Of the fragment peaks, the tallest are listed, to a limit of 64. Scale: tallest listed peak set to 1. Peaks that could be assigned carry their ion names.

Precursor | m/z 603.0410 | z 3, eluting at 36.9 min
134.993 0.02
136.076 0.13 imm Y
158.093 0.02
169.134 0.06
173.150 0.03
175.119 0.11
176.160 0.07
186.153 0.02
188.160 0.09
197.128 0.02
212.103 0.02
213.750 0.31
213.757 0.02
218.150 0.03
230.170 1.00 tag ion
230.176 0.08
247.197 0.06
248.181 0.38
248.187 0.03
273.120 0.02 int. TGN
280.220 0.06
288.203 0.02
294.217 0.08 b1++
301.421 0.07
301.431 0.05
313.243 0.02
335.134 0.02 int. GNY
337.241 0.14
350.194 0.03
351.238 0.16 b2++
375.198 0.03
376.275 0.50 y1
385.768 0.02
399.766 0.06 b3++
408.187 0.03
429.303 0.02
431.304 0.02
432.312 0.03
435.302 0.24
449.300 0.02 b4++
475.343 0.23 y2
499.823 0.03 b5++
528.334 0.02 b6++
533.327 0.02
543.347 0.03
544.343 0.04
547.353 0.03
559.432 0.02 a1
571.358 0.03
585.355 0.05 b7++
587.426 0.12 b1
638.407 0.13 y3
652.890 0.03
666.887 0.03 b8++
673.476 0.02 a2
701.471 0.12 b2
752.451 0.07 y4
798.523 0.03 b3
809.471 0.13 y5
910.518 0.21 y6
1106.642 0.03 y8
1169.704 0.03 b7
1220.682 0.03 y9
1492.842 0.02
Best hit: [TMT6plex]-K[TMT6plex]NPVTGNYVK[TMT6plex]
Chance of being right: 99%
Formula: C74[13C]12H142N17[15N]3O21
Protein: 5'-AMP-activated protein kinase catalytic subunit alpha-2 (Prkaa2, Q8BRK8)
Residues: 443-452
Protein's organism: Mus musculus
Observed mass: 1806.101 Da
Residues the ladder does not order: none

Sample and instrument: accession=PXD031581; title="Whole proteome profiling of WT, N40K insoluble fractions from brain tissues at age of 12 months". Species of origin: Mus musculus. Sample details: run type: fraction series; material: hippocampus; time: 12 months of age; extract: RIPA-insoluble fraction (8 M urea, 2% SDS); tmt mix: wild type and N40K transgenic; fraction: 29. The enzyme used for digestion was trypsin. Instrument = Q Exactive HF; fragmentation = HCD.